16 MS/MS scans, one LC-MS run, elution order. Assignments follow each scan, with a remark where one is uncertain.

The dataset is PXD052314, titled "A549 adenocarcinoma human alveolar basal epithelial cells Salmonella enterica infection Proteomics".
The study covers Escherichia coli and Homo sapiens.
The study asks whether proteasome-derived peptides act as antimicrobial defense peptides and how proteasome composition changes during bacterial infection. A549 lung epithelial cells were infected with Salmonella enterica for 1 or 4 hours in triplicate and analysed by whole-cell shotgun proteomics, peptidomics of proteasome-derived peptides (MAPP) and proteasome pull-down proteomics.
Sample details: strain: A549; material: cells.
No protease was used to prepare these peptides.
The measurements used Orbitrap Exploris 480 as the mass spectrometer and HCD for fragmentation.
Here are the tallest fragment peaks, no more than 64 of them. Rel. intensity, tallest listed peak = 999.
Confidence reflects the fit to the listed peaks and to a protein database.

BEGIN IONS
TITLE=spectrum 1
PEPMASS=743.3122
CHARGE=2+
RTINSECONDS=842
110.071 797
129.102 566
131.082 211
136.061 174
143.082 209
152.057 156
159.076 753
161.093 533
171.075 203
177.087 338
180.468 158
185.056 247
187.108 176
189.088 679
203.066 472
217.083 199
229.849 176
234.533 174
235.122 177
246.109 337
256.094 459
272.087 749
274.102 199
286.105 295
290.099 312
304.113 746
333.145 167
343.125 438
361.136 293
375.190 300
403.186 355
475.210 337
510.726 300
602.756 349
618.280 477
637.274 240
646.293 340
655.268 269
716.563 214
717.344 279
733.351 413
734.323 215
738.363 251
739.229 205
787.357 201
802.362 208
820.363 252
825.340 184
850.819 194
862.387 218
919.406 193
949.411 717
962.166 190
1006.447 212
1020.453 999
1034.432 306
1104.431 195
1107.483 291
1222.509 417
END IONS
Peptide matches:
1) STDVKDSSEASDSAS (high)
PTMs: none
Matched intensity: 61%
Bond coverage: 10 of 14
Peak assignments: {"177.087": "y2", "189.088": "b2", "304.113": "b3", "403.186": "b4", "646.293": "b6", "820.363": "b8", "949.411": "b9", "475.210": "b9++", "1020.453": "b10", "510.726": "b10++", "1107.483": "b11", "1222.509": "b12", "655.268": "b13++", "159.076": "y2-H2O", "246.109": "y3-H2O", "361.136": "y4-H2O", "171.075": "b2-H2O", "286.105": "b3-H2O", "802.362": "b8-H2O", "602.756": "b12-H2O++", "161.093": "a2", "375.190": "a4", "185.056": "internal-DS-H2O", "203.066": "internal-DS", "217.083": "internal-TD", "256.094": "internal-ASD-H2O", "272.087": "internal-DSS-H2O", "274.102": "internal-ASD", "290.099": "internal-DSS"}

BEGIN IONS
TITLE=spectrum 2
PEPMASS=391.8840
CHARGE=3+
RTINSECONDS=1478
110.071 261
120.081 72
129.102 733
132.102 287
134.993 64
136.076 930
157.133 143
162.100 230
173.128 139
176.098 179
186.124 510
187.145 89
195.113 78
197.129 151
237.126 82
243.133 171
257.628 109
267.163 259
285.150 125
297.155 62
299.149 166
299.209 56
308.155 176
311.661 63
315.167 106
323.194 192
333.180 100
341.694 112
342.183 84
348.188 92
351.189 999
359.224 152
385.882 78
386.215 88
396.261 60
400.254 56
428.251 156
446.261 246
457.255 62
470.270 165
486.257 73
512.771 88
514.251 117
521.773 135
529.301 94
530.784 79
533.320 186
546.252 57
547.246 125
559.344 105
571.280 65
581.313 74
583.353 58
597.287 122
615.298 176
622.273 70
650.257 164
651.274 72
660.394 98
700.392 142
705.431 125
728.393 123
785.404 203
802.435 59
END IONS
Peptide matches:
1) RGHYTIGKEI (high)
PTMs: none
Matched intensity: 61%
Bond coverage: 7 of 9
Peak assignments: {"132.102": "y1", "446.261": "y4", "559.344": "y5", "660.394": "y6", "351.189": "b3", "176.098": "b3++", "514.251": "b4", "257.628": "b4++", "615.298": "b5", "308.155": "b5++", "728.393": "b6", "785.404": "b7", "457.255": "b8++", "521.773": "b9++", "243.133": "y2-H2O", "428.251": "y4-H2O", "333.180": "b3-H2O", "597.287": "b5-H2O", "299.149": "b5-H2O++", "512.771": "b9-H2O++", "323.194": "a3", "486.257": "a4", "700.392": "a6", "385.882": "precursor-H2O+++", "386.215": "precursor-NH3+++", "186.124": "internal-GK", "297.155": "internal-GKE-H2O", "299.209": "internal-IGK", "315.167": "internal-GKE", "400.254": "internal-TIGK", "110.071": "Imm-H", "136.076": "Imm-Y"}

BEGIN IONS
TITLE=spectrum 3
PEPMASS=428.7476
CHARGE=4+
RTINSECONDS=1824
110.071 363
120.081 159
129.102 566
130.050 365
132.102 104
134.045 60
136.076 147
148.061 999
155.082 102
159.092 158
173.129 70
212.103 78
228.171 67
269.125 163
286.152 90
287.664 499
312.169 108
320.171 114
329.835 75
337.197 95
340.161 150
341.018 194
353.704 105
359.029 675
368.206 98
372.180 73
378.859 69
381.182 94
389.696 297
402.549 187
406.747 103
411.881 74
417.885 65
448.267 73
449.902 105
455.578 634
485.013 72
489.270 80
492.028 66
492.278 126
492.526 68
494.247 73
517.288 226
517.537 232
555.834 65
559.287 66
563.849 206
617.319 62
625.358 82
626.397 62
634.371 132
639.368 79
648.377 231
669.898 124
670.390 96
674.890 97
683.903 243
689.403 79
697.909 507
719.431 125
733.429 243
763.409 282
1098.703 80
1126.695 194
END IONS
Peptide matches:
1) KRVLESKSVVPGGGAVE (fairly high)
PTMs: none
Matched intensity: 27%
Bond coverage: 5 of 16
Peak assignments: {"148.061": "y1", "626.397": "b5", "1126.695": "b10", "563.849": "b10++", "697.909": "b14++", "733.429": "b15++", "130.050": "y1-H2O", "689.403": "b14-NH3++", "1098.703": "a10", "212.103": "internal-PGG", "269.125": "internal-PGGG", "340.161": "internal-PGGGA"}

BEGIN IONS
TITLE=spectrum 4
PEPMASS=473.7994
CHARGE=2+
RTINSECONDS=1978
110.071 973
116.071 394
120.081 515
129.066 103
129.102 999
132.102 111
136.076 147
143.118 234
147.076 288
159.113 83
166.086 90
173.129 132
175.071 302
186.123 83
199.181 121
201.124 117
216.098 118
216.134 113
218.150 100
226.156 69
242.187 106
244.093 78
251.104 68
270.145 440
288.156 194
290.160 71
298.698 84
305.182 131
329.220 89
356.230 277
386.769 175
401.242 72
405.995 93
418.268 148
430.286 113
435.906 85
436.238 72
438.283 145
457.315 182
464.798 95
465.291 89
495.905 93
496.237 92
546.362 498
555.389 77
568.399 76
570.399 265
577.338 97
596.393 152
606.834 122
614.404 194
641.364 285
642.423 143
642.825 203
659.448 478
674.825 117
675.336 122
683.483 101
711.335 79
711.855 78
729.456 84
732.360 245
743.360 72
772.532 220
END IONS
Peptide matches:
1) SSLIKLSKA (high)
PTMs: none
Matched intensity: 36%
Bond coverage: 7 of 8
Peak assignments: {"218.150": "y2", "305.182": "y3", "418.268": "y4", "546.362": "y5", "659.448": "y6", "772.532": "y7", "386.769": "y7++", "430.286": "y8++", "175.071": "b2", "288.156": "b3", "401.242": "b4", "642.423": "b6", "729.456": "b7", "201.124": "y2-NH3", "270.145": "b3-H2O", "356.230": "b7-H2O++", "147.076": "a2", "464.798": "precursor-H2O++", "465.291": "precursor-NH3++", "329.220": "internal-KLS", "457.315": "internal-KLSK"}

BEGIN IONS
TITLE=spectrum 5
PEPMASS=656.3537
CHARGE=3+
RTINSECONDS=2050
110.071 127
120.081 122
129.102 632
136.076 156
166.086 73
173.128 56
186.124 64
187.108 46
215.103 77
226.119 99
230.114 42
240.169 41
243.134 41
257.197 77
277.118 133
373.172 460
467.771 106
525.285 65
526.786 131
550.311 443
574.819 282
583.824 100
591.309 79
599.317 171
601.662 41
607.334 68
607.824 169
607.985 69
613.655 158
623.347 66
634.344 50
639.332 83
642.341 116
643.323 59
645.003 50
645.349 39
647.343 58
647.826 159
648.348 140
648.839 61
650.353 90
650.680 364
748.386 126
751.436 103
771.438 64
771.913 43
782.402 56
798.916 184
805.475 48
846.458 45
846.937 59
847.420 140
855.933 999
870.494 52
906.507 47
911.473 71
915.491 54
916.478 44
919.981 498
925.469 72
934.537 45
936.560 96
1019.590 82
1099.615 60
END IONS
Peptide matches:
1) KKNTGKEEQRARDLFF (fairly high)
PTMs: none
Matched intensity: 46%
Bond coverage: 7 of 15
Peak assignments: {"166.086": "y1", "526.786": "y8++", "591.309": "y9++", "748.386": "y12++", "798.916": "y13++", "855.933": "y14++", "919.981": "y15++", "613.655": "y15+++", "257.197": "b2", "129.102": "b2++", "186.124": "b3++", "915.491": "b8", "847.420": "y14-NH3++", "911.473": "y15-NH3++", "240.169": "b2-NH3", "650.353": "precursor-H2O+++", "650.680": "precursor-NH3+++", "120.081": "Imm-F"}

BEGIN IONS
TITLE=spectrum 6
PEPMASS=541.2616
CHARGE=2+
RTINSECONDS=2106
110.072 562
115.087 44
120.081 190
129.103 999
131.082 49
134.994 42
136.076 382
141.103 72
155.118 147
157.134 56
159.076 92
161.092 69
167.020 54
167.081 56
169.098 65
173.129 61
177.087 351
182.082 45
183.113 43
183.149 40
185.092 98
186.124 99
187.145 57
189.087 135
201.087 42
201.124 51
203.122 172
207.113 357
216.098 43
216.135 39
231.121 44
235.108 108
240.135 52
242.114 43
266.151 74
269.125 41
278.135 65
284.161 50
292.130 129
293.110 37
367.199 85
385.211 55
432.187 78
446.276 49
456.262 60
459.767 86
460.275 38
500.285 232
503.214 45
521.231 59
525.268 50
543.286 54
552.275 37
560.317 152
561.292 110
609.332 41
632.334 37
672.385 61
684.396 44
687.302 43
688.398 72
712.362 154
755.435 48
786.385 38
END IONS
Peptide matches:
1) AYGASAPSVTSA (high)
PTMs: none
Matched intensity: 28%
Bond coverage: 5 of 11
Peak assignments: {"177.087": "y2", "278.135": "y3", "561.292": "y6", "235.108": "b2", "292.130": "b3", "159.076": "y2-H2O", "432.187": "b5-H2O", "786.385": "b9-H2O", "207.113": "a2", "216.098": "internal-GAS", "266.151": "internal-PSV-H2O", "284.161": "internal-PSV", "385.211": "internal-PSVT", "136.076": "Imm-Y"}

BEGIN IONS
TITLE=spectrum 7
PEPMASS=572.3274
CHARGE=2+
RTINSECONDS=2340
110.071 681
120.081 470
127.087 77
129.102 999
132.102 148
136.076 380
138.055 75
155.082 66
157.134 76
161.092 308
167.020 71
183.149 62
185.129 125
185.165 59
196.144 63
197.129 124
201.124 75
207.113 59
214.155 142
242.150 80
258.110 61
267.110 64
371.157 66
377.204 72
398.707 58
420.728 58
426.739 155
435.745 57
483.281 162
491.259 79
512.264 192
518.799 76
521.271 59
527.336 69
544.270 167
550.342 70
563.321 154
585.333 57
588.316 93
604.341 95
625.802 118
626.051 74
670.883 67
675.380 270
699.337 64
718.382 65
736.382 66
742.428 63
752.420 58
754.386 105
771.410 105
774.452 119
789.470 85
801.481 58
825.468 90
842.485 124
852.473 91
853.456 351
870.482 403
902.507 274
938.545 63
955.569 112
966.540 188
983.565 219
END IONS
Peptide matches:
1) QLNARTSVLAA (fairly high)
PTMs: none
Matched intensity: 34%
Bond coverage: 4 of 10
Peak assignments: {"161.092": "y2", "902.507": "y9", "242.150": "b2", "771.410": "b7", "870.482": "b8", "435.745": "b8++", "983.565": "b9", "754.386": "b7-NH3", "377.204": "b7-H2O++", "852.473": "b8-H2O", "853.456": "b8-NH3", "426.739": "b8-H2O++", "966.540": "b9-NH3", "483.281": "b9-H2O++", "518.799": "b10-H2O++", "214.155": "a2", "842.485": "a8", "955.569": "a9", "563.321": "precursor-H2O++"}

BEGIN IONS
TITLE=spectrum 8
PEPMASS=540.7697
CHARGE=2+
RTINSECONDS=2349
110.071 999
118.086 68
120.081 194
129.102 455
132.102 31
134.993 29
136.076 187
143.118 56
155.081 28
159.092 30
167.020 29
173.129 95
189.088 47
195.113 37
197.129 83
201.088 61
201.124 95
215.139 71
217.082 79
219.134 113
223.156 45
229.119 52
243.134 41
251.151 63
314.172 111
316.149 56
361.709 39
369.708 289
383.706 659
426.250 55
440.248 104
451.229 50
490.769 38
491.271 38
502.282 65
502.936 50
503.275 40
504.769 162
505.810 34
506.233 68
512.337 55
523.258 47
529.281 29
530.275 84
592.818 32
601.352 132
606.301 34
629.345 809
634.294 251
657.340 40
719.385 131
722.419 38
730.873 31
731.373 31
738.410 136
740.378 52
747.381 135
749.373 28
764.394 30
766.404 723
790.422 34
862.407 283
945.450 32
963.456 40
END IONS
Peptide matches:
1) DRAYQIDTV (high)
PTMs: none
Matched intensity: 18%
Bond coverage: 5 of 8
Peak assignments: {"118.086": "y1", "219.134": "y2", "506.233": "b4", "634.294": "b5", "747.381": "b6", "862.407": "b7", "963.456": "b8", "201.124": "y2-H2O", "316.149": "y3-H2O", "945.450": "b8-H2O", "606.301": "a5", "719.385": "a6", "136.076": "Imm-Y"}

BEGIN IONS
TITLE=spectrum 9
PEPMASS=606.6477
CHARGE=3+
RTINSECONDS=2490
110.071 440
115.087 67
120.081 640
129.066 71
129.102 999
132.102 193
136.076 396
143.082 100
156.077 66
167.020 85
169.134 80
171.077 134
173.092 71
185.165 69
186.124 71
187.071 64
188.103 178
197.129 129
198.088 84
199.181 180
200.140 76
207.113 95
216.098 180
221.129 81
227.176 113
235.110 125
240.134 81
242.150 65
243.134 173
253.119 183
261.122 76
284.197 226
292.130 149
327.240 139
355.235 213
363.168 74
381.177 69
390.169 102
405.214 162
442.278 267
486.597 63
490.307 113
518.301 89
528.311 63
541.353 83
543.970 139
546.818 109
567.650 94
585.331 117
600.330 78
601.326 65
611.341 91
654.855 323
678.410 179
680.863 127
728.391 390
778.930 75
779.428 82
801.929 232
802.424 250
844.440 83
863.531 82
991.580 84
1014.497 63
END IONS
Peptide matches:
1) NTFFSETGAGKHVPRAV (high)
PTMs: none
Matched intensity: 37%
Bond coverage: 10 of 16
Peak assignments: {"442.278": "y4", "541.353": "y5", "678.410": "y6", "863.531": "y8", "991.580": "y10", "546.818": "y11++", "611.341": "y12++", "654.855": "y13++", "728.391": "y14++", "801.929": "y15++", "216.098": "b2", "363.168": "b3", "198.088": "b2-H2O", "188.103": "a2", "110.071": "Imm-H", "120.081": "Imm-F", "802.424": "y15++ isotope"}

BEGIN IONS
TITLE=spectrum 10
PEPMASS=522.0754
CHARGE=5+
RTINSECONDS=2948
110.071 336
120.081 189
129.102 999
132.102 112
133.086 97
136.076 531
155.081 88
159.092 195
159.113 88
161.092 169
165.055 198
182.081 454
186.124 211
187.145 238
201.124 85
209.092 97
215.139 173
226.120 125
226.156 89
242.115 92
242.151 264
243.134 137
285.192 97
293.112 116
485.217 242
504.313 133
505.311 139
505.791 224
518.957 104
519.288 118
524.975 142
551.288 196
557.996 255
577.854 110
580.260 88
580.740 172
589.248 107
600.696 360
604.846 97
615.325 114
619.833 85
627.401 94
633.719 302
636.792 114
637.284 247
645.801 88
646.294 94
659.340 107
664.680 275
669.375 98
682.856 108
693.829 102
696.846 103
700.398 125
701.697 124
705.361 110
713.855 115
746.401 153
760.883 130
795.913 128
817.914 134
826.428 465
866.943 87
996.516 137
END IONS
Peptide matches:
1) MNKLQPGSVPKINRSMQNWHQL (low)
Peak assignments: {"132.102": "y1", "713.855": "y11++", "826.428": "y13++", "551.288": "y13+++", "996.516": "y17++", "664.680": "y17+++", "615.325": "b5", "242.151": "y2-H2O", "243.134": "y2-NH3", "817.914": "y13-NH3++", "242.115": "internal-PGS", "110.071": "Imm-H", "159.092": "Imm-W"}

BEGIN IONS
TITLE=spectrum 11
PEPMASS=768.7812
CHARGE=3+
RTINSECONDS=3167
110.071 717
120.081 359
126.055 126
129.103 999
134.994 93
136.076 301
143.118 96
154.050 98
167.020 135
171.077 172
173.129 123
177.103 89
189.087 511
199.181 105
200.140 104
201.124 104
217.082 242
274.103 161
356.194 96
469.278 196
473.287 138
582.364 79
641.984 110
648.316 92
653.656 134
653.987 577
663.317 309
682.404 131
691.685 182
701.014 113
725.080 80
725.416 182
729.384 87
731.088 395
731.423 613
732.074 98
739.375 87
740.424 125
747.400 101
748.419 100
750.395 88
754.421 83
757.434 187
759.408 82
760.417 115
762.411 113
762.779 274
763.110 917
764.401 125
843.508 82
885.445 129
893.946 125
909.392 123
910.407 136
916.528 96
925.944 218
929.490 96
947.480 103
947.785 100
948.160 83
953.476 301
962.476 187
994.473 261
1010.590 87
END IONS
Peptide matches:
1) QRLKFRLNLYELKEGRQI (low)
Peak assignments: {"473.287": "y4", "843.508": "y7", "1010.590": "y16++", "731.423": "b11++", "916.528": "b14++", "762.779": "precursor-H2O+++", "763.110": "precursor-NH3+++", "120.081": "Imm-F", "136.076": "Imm-Y"}

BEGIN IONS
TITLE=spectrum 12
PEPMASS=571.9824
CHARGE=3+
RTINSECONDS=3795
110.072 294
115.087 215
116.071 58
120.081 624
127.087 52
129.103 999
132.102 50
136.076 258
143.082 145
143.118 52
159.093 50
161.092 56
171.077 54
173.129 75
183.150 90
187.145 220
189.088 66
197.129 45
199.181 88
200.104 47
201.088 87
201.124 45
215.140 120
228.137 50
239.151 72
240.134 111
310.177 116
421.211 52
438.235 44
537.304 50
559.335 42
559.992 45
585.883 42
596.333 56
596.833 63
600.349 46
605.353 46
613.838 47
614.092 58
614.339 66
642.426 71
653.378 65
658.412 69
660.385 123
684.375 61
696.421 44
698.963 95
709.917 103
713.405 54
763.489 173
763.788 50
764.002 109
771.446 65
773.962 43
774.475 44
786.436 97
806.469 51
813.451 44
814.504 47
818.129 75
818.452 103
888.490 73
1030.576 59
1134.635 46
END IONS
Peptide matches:
1) AAFIRVVGSEFVQKY (high)
PTMs: none
Matched intensity: 29%
Bond coverage: 8 of 14
Peak assignments: {"310.177": "y2", "438.235": "y3", "537.304": "y4", "684.375": "y5", "786.436": "y13++", "143.082": "b2", "559.335": "b5", "658.412": "b6", "814.504": "b8", "1030.576": "b10", "421.211": "y3-NH3", "813.451": "y14-NH3++", "115.087": "a2", "120.081": "Imm-F", "136.076": "Imm-Y"}

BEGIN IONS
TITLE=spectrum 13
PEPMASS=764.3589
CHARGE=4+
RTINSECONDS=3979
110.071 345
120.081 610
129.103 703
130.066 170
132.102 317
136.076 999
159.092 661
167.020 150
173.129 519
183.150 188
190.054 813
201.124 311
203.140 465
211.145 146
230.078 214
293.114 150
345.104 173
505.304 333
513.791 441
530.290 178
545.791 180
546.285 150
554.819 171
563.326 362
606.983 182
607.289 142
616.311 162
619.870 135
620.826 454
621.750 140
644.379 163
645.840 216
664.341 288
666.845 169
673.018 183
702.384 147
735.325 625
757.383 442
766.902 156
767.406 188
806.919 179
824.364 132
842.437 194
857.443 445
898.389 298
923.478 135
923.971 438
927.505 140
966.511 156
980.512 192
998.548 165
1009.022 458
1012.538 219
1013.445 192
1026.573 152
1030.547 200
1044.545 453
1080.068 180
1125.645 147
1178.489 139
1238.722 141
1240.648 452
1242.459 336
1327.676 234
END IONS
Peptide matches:
1) [Acetyl]-M[Oxidation]FRNQYDNDVTVWSPQGRIHQIEY (fairly high)
PTMs: acetylation on the N-terminus and oxidation on M1
Matched intensity: 41%
Bond coverage: 9 of 23
Peak assignments: {"1240.648": "y10", "620.826": "y10++", "1327.676": "y11", "664.341": "y11++", "757.383": "y12++", "806.919": "y13++", "857.443": "y14++", "190.054": "b1", "735.325": "b5", "898.389": "b6", "621.750": "b9++", "293.114": "y2-H2O", "1178.489": "b9-CH4SO", "345.104": "internal-DND", "110.071": "Imm-H", "120.081": "Imm-F", "136.076": "Imm-Y", "159.092": "Imm-W"}

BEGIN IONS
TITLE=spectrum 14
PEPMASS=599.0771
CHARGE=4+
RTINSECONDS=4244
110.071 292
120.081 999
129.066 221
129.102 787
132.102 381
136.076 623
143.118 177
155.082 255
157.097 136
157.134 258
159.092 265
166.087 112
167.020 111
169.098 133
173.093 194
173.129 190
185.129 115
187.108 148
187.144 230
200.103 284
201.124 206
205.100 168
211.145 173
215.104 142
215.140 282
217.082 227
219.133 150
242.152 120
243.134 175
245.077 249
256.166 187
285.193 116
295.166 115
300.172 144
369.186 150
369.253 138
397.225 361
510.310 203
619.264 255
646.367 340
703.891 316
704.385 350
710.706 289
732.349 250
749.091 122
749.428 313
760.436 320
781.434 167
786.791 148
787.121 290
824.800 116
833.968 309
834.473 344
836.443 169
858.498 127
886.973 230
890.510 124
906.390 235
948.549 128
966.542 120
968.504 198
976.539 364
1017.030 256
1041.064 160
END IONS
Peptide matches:
1) AGALEGDIFIGPKAEEHRGLLSI (fairly high)
PTMs: none
Matched intensity: 30%
Bond coverage: 10 of 22
Peak assignments: {"132.102": "y1", "219.133": "y2", "703.891": "y13++", "760.436": "y14++", "833.968": "y15++", "890.510": "y16++", "976.539": "y18++", "1041.064": "y19++", "129.066": "b2", "200.103": "b3", "201.124": "y2-H2O", "242.152": "internal-GAL", "110.071": "Imm-H", "120.081": "Imm-F", "834.473": "y15++ isotope"}

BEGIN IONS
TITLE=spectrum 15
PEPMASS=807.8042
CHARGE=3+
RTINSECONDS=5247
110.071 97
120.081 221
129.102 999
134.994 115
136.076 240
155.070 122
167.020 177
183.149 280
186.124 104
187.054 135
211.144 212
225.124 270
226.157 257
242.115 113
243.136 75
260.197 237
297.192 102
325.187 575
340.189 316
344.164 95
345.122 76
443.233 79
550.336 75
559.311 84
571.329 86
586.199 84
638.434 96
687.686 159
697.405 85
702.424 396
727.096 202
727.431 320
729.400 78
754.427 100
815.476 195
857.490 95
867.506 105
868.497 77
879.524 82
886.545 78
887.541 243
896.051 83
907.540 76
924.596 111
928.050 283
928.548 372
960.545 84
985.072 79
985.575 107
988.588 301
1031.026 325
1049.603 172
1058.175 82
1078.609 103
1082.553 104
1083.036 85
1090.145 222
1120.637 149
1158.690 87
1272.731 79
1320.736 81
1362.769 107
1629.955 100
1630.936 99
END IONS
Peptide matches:
1) [Acetyl]-SLPLNPKPFLNGLTGKPVM[Oxidation]VKL (high)
PTMs: acetylation on the N-terminus and oxidation on M19
Matched intensity: 50%
Bond coverage: 13 of 21
Peak assignments: {"260.197": "y2", "702.424": "y6", "887.541": "y8", "988.588": "y9", "1158.690": "y11", "1272.731": "y12", "1629.955": "y15", "815.476": "y15++", "879.524": "y16++", "928.050": "y17++", "985.072": "y18++", "1090.145": "y20++", "727.096": "y20+++", "243.136": "b2", "340.189": "b3", "1320.736": "b12", "924.596": "y9-CH4SO", "896.051": "y17-CH4SO++", "225.124": "b2-H2O", "325.187": "internal-PLN", "344.164": "internal-PVM[Oxidation]", "443.233": "internal-PVM[Oxidation]V", "550.336": "internal-PLNPK", "571.329": "internal-PVM[Oxidation]VK", "697.405": "internal-PKPFLN", "120.081": "Imm-F", "727.431": "y20+++ isotope", "928.548": "y17++ isotope", "985.575": "y18++ isotope"}
Probably co-isolated: ASTCPDDEEIELAYEQVAKALK/3 at m/z 808.39, with y8 886.545, y9 1049.603, y10 1120.637, y12 1362.769

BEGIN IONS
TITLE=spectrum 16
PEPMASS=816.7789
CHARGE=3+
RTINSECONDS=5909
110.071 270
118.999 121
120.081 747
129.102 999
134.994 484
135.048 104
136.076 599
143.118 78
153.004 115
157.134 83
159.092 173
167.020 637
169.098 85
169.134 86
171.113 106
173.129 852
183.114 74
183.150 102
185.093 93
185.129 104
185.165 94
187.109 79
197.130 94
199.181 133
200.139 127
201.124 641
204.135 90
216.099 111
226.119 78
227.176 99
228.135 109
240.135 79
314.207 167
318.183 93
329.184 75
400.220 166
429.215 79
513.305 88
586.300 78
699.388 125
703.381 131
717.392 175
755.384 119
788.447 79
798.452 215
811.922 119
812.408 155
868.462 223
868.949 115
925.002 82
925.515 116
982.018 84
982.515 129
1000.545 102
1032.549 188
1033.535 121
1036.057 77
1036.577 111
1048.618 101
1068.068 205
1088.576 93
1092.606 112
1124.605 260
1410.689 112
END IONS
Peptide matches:
1) TVIATNILLVDEIM[Oxidation]RAGMSSLKG (low)
2) TVIATNILLVDEIMRAGM[Oxidation]SSLKG (low)
Localization is not certain.
Peak assignments for the leading candidate: {"204.135": "y2", "1410.689": "y13", "755.384": "y14++", "811.922": "y15++", "868.462": "y16++", "925.002": "y17++", "982.018": "y18++", "1032.549": "y19++", "1068.068": "y20++", "1124.605": "y21++", "201.124": "b2", "314.207": "b3", "187.109": "y2-NH3", "1000.545": "y19-CH4SO++", "1092.606": "y21-CH4SO++", "183.114": "b2-H2O", "173.129": "a2", "329.184": "internal-TNI", "400.220": "internal-IATN", "982.515": "y18++ isotope"}